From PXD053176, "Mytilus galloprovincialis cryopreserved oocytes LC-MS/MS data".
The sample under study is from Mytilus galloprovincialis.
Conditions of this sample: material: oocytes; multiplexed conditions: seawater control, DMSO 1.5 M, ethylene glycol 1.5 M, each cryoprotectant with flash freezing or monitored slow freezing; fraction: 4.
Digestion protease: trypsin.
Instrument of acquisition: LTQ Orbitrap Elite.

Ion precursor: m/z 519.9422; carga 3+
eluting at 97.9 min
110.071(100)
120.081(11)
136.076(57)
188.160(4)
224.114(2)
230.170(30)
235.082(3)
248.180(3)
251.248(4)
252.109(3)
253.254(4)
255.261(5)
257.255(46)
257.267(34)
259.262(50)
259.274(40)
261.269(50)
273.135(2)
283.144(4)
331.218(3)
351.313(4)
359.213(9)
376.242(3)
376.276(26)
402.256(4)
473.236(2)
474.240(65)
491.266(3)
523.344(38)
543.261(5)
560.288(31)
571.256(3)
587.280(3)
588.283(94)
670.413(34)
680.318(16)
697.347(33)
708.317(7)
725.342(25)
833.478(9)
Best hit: [TMT6plex]-EDNHYFFK[TMT6plex]
Conf.: 0.99
Elemental formula: C68[13C]8H106N14[15N]2O19; Precursor error: +1.2 ppm; Intensity explained: 67%; Cleavages seen: 7 of 7; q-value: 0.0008; From protein: Arachidonate 5-lipoxygenase (MGAL_10B062342, A0A8B6CA31); Location: 107-114; Precursor neutral mass: 1556.805 Da; Residues the ladder does not order: none
What each peak is: y1 at 376.276 | y2 at 523.344 | y3 at 670.413 | y4 at 833.478 | b1 at 359.213 | b2 at 474.240 | b3 at 588.283 | b4 at 725.342 | b3-NH3 at 571.256 | b4-NH3 at 708.317 | a1 at 331.218 | a3 at 560.288 | a4 at 697.347 | int. NH-CO at 224.114 | int. NH at 252.109 | imm H at 110.071 | imm F at 120.081 | imm Y at 136.076 | intact tag at 230.170